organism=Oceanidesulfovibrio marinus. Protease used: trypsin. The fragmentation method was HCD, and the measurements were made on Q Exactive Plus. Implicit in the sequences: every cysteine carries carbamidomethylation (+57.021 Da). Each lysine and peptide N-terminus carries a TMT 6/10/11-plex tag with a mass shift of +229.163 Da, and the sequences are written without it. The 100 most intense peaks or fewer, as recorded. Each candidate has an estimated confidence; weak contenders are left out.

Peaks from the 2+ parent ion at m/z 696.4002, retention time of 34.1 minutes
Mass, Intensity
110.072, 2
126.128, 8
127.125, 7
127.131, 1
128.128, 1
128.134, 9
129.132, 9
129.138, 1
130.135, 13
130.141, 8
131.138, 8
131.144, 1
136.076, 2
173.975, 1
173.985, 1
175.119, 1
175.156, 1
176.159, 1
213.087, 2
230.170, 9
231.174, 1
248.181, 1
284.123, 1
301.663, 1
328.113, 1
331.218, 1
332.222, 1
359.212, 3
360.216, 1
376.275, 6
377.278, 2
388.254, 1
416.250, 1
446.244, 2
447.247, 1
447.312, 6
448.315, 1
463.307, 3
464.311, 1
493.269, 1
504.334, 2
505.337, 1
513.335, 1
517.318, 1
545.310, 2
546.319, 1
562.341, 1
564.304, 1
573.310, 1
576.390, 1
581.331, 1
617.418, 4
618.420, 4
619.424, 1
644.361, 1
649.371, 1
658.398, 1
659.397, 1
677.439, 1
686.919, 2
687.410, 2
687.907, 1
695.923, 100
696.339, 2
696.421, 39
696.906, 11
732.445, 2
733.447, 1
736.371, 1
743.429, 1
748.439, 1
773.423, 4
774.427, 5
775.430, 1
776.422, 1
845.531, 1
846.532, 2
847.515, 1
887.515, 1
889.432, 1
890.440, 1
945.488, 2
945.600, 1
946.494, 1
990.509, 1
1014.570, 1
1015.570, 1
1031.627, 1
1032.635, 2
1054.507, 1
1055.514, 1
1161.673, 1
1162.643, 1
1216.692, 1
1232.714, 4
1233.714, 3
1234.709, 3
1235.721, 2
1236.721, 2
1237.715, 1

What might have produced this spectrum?
WEVVSN(deam)AK, probability 0.99

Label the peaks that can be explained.
130.135 [reporter], 230.170 [whole tag], 129.132 [reporter], 128.134 [reporter], 130.141 [reporter], 126.128 [reporter], 131.138 [reporter], 127.125 [reporter], 447.312 [y2], 376.275 [y1], 945.488 [b6], 545.310 [y3-NH3], 377.278 [y1 13C], 644.361 [b3], 127.131 [reporter], 231.174 [whole tag 13C], 129.138 [reporter], 128.128 [reporter], 743.429 [b4], 649.371 [y4], 416.250 [b1], 562.341 [y3], 946.494 [b6 13C], 847.515 [y6], 748.439 [y5], 448.315 [y2 13C], 388.254 [a1], 131.144 [reporter]

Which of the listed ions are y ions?
y1, y2, y3, y4, y5 and y6.

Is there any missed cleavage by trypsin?
Missed cleavages: none.

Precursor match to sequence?
Using the theoretical m/z of 696.4004, one obtains an error of -0.3 ppm.

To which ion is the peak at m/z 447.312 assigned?
The peak at m/z 447.312 belongs to y2, i.e. the last 2 residues (AK), charge 1+.